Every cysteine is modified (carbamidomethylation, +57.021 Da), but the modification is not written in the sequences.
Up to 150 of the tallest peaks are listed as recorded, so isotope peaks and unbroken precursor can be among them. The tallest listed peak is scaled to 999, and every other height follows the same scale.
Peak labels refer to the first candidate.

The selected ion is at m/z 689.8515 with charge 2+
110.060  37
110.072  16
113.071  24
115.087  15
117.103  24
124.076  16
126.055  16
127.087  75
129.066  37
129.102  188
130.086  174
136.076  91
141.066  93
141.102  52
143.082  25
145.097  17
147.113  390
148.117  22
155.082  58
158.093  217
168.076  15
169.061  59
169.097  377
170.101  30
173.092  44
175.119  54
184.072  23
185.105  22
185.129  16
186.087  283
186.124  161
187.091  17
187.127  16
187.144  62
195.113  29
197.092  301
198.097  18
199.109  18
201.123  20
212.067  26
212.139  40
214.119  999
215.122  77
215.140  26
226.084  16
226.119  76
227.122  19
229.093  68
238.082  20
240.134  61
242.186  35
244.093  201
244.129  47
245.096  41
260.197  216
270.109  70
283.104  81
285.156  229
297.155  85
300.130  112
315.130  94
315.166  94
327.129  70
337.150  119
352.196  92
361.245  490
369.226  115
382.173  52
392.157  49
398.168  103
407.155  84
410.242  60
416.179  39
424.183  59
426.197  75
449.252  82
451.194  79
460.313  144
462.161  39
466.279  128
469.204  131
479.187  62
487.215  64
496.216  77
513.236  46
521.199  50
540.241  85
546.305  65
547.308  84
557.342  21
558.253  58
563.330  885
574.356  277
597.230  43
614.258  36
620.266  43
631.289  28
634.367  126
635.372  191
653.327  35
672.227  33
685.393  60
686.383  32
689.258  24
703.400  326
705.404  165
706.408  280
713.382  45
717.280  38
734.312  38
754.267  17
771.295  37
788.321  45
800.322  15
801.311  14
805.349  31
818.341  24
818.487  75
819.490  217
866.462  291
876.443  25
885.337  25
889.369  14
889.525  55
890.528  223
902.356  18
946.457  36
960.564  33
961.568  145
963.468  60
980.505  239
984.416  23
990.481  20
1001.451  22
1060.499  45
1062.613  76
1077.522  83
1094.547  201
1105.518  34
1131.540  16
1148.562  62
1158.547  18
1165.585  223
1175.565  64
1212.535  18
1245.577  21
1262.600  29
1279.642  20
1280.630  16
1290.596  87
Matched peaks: 214.12 (b2); 361.25 (y3); 147.11 (y1); 703.40 (y6); 197.09 (b2-NH3); 866.46 (y7); 186.09 (int. NA); 574.36 (y5); 980.51 (y8); 285.16 (b3); 1165.59 (y10); 158.09 (int. NA-CO); 260.20 (y2); 1094.55 (y9); 244.09 (int. EN); 129.10 (y1-H2O); 130.09 (y1-NH3); 186.12 (a2); 460.31 (y4); 300.13 (int. NAN); 315.17 (int. NVT); 136.08 (imm. Y); 297.16 (int. NVT-H2O); 407.16 (int. NYE); 1077.52 (y9-NH3); 215.12 (b2 isotope); 496.22 (b5-NH3); 229.09 (int. NN); 1148.56 (y10-NH3); 187.14 (int. TL-CO); 685.39 (y6-H2O); 382.17 (b4-NH3); 521.20 (int. NNYE); 392.16 (int. NNY); 788.32 (b7-NH3); 245.10 (int. EN isotope); 242.19 (y2-H2O); 805.35 (b7); 1262.60 (y11-NH3); 215.14 (int. TL); 148.12 (y1 isotope); 201.12 (int. VT); 198.10 (b2-NH3 isotope); 902.36 (b8-NH3); 187.09 (int. NA isotope); 187.13 (a2 isotope); 226.08 (int. EN-H2O)
Candidates:
1) VNANNYENVTLK (confident, 99%)
Chemical formula: C59H95N17O21; Precursor mass error: -0.3 ppm; Intensity explained: 50%; Cleavages seen: 10 of 11; Measured neutral mass: 1377.688 Da; Order not fixed by the main ion series: V1-N2

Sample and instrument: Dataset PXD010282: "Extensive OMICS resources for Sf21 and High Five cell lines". Species in the dataset: Spodoptera frugiperda and Trichoplusia ni. Sample details: strain: Sf21; material: cells; extract: tryptic peptides, high pH reversed-phase prefractionated; method: MaxQuant Andromeda peak list, HCD FTMS. Proteolytic enzyme: trypsin. Multiply charged fragments may be listed at their singly charged m/z, since the data were charge-deconvoluted.